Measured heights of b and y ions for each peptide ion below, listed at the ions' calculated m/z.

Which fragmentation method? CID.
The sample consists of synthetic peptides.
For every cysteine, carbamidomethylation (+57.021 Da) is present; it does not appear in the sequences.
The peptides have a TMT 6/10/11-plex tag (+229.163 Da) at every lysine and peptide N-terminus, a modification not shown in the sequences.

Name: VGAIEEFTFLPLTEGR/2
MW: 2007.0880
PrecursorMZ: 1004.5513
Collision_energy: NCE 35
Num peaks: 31
329.239 14 b1
361.183 3 y3
386.260 24 b2
457.297 45 b3
462.231 6 y4
570.381 37 b4
575.315 3 y5
655.343 12 y11^2
672.367 93 y6
699.424 50 b5
776.406 1 y13^2
785.452 34 y7
811.925 1 y14^2
828.466 57 b6
932.520 30 y8
975.535 39 b7
1033.568 36 y9
1076.583 28 b8
1180.636 58 y10
1223.651 43 b9
1309.679 56 y11
1336.735 100 b10
1433.788 1 b11
1438.721 64 y12
1546.872 7 b12
1551.805 30 y13
1622.842 12 y14
1647.920 2 b13
1679.864 66 y15
1776.962 8 b14
1833.984 7 b15

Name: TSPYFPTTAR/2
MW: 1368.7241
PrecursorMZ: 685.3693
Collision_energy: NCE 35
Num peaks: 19
246.156 2 y2
331.218 34 b1
346.690 3 y6^2
347.204 2 y3
418.250 42 b2
448.251 2 y4
476.748 3 y8^2
515.303 1 b3
545.304 32 y5
678.366 21 b4
692.373 8 y6
825.434 91 b5
855.436 6 y7
922.487 1 b6
952.489 100 y8
1023.535 11 b7
1039.521 68 y9
1124.583 10 b8
1195.620 23 b9

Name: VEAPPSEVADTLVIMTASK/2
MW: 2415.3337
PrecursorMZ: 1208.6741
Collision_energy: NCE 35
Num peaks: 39
376.276 10 y1
458.281 56 b2
463.308 24 y2
529.318 66 b3
534.345 9 y3
626.371 10 b4
635.393 18 y4
654.376 6 y10^2
723.424 1 b5
739.429 1 y12^2
766.433 40 y5
810.456 5 b6
879.517 45 y6
895.992 1 y15^2
939.498 29 b7
944.519 69 y16^2
978.586 27 y7
980.037 11 y17^2
1038.567 17 b8
1044.558 3 y18^2
1091.670 11 y8
1109.604 19 b9
1192.717 40 y9
1224.631 40 b10
1307.744 21 y10
1325.679 6 b11
1378.781 23 y11
1438.763 14 b12
1477.850 20 y12
1537.831 23 b13
1606.892 6 y13
1650.915 23 b14
1693.924 9 y14
1781.956 10 b15
1790.977 16 y15
1883.003 2 b16
1888.030 100 y16
1954.040 4 b17
1959.067 17 y17

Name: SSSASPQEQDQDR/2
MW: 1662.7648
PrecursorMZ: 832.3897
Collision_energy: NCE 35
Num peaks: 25
290.146 3 y2
317.202 8 b1
404.234 13 b2
418.204 73 y3
491.266 15 b3
533.231 8 y4
562.303 39 b4
630.776 2 y11^2
649.335 71 b5
661.290 28 y5
674.292 1 y12^2
746.388 2 b6
790.333 7 y6
874.447 22 b7
918.391 3 y7
1003.489 47 b8
1015.444 65 y8
1102.476 34 y9
1131.548 12 b9
1173.513 18 y10
1246.575 100 b10
1260.545 15 y11
1347.577 14 y12
1374.633 3 b11
1489.660 68 b12

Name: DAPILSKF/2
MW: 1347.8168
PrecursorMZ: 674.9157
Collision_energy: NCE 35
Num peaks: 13
345.197 67 b1
416.234 44 b2
513.287 6 b3
523.344 11 y2
592.376 48 b7^2
610.376 29 y3
626.371 20 b4
723.460 23 y4
739.455 19 b5
826.487 7 b6
836.544 6 y5
933.597 100 y6
1004.634 45 y7

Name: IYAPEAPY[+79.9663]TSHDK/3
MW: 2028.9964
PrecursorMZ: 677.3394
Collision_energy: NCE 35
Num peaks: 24
314.684 11 y3^2
343.254 6 b1
358.200 3 y4^2
376.276 24 y1
408.724 4 y5^2
491.303 23 y2
506.318 10 b2
530.239 6 y6^2
577.355 29 b3
578.766 100 y7^2
614.284 33 y8^2
628.362 15 y3
715.394 12 y4
727.332 19 y10^2
762.850 4 y11^2
770.358 5 b11^2
803.450 41 b5
816.441 11 y5
827.871 17 b12^2
844.382 6 y12^2
874.487 69 b6
1059.471 3 y6
1156.524 7 y7
1214.570 2 b8

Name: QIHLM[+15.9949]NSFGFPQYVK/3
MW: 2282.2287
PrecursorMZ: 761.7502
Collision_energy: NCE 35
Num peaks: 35
358.229 1 b1
361.232 1 b4^2
376.276 20 y1
432.263 38 y5^2
434.749 3 b5^2
471.313 3 b2
475.344 17 y2
491.771 5 b6^2
505.797 3 y6^2
534.308 1 y7^2
535.287 9 b7^2
607.842 2 y8^2
608.372 10 b3
637.332 36 b9^2
638.407 30 y3
708.380 1 y10^2
710.866 100 b10^2
721.456 4 b4
766.466 1 y4
823.422 8 b12^2
838.439 2 y12^2
863.519 73 y5
868.491 2 b5
904.953 12 b13^2
906.969 4 y13^2
954.487 11 b14^2
963.511 2 y14^2
982.534 2 b6
1010.587 4 y6
1067.609 9 y7
1069.566 3 b7
1214.677 2 y8
1216.635 2 b8
1273.656 2 b9
1420.724 13 b10

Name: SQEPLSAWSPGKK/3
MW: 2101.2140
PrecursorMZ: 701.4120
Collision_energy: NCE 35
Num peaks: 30
317.202 6 b1
367.270 1 y2^2
376.276 11 y1
395.781 3 y3^2
444.308 92 y4^2
445.261 11 b2
487.824 49 y5^2
574.303 55 b3
580.863 17 y6^2
616.382 12 y7^2
659.898 11 y8^2
671.356 3 b4
716.440 2 y9^2
733.534 7 y2
764.966 43 y10^2
784.440 12 b5
790.555 7 y3
829.488 9 y11^2
863.980 8 b12^2
871.472 12 b6
887.608 66 y4
893.517 9 y12^2
942.509 33 b7
974.640 100 y5
1128.589 11 b8
1160.719 6 y6
1215.621 18 b9
1231.756 3 y7
1318.788 2 y8
1528.925 1 y10

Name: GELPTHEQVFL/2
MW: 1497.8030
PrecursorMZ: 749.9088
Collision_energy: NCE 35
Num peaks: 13
416.234 2 b2
432.742 2 b6^2
497.264 9 b7^2
506.297 5 y4
529.318 5 b3
561.293 57 b8^2
610.827 100 b9^2
684.361 58 b10^2
727.419 4 b5
772.399 2 y6
864.478 4 b6
970.499 3 y8
993.520 6 b7